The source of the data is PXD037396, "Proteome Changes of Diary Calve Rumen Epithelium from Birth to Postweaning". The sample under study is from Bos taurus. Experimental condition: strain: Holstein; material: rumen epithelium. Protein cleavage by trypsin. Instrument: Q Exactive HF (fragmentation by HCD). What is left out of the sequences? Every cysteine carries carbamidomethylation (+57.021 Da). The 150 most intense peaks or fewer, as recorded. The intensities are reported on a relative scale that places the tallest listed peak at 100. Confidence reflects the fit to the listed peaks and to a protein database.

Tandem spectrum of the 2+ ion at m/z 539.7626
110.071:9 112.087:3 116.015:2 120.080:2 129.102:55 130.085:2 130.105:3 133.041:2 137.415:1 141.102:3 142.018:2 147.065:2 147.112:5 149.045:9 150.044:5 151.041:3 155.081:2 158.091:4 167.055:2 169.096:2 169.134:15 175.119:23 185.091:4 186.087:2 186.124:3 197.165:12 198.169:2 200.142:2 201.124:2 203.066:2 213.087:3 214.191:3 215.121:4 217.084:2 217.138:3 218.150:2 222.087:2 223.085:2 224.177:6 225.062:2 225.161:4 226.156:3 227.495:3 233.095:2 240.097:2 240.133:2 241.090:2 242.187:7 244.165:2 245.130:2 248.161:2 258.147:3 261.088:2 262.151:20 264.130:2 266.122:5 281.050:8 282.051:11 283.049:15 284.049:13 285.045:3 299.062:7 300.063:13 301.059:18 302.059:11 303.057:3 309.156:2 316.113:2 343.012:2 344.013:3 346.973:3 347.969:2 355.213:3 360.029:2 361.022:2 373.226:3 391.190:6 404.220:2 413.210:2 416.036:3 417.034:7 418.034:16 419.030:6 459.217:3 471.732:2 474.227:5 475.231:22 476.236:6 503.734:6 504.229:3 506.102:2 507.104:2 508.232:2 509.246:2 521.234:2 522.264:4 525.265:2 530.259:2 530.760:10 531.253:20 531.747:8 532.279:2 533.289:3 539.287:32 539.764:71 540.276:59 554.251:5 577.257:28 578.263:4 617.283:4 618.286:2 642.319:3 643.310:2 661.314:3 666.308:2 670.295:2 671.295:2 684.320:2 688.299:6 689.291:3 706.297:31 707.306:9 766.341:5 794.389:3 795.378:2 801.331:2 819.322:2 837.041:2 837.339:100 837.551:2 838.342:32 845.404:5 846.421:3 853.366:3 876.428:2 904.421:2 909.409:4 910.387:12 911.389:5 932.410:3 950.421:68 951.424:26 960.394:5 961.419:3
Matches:
#1 KLMEGEESR (secure)
Mods: none | Molecular formula: C43H75N13O17S | Monoisotopic mass: 1077.5125 Da | Precursor error: -1.7 ppm | Matched intensity: 45% | Bond coverage: 7 of 8 | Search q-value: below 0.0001 | Protein's organism: Bos taurus | Precursor neutral mass: 1077.511 Da | Residues the ladder does not order: G5-E6
Fragment annotation:
112.09,immonium R-NH3
158.09,y1-NH3
175.12,y1
214.19,a2
217.14,int LM-CO
224.18,b2-H2O
225.16,b2-NH3
233.10,int ME-CO
242.19,b2
245.13,int LM
261.09,int ME
262.15,y2
316.11,int EGE
355.21,b3-H2O
373.23,b3
391.19,y3
530.76,precursor-H2O++
531.25,precursor-NH3++
539.76,precursor++
577.26,y5
578.26,y5 13C
706.30,y6
707.31,y6 13C
819.32,y7-H2O
837.34,y7
838.34,y7 13C
932.41,y8-H2O
950.42,y8
951.42,y8 13C